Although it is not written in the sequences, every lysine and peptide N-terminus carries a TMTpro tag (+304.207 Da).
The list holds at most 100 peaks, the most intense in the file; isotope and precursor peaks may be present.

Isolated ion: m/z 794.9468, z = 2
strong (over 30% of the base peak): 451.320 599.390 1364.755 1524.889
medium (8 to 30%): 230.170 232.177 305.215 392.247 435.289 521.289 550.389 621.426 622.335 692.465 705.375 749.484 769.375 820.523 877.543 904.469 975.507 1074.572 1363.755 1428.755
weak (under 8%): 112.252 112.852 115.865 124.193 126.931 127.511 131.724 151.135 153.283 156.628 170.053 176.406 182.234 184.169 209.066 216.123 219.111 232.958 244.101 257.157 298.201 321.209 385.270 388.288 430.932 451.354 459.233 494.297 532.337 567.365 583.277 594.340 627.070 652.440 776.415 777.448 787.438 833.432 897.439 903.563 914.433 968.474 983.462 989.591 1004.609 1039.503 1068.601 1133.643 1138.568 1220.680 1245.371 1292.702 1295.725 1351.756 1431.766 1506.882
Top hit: SETM[Oxidation]AGAAVK
Estimated probability: 0.99
Close rivals: none close
Calculated mass: 1587.8787 Da | Precursor error: +0.2 ppm | Explained intensity: 41% | Bond coverage: 9 of 9 | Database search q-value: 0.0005 | Protein's organism: Mus musculus | Cleavage: one end was not made by the enzyme | Order not fixed by the main ion series: none
Peaks accounted for:
ion	m/z
y1	451.320
b8-CH4SO	975.507
y2	550.389
b1	392.247
b9-CH4SO	1074.572
b7-CH4SO	904.469
y5	749.484
b3	622.335
y3	621.426
y6	820.523
b4-CH4SO	705.375
intact tag	305.215
b2	521.289
y4	692.465
b4	769.375
y8-CH4SO	1004.609
b6-CH4SO	833.432
b7	968.474
b8	1039.503
a3	594.340
y7-CH4SO	903.563
b5-CH4SO	776.415
b9	1138.568
b6	897.439
y8	1068.601
y9-CH4SO	1133.643

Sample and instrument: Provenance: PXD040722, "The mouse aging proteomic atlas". The origin of the sample is Mus musculus. Conditions of this sample: strain: C57BL/6J; genotype: wild type; mixed in run: ages 6, 15, 24 and 30 months. The digest was prepared with trypsin. The experiment used Orbitrap Fusion Lumos as its mass spectrometer.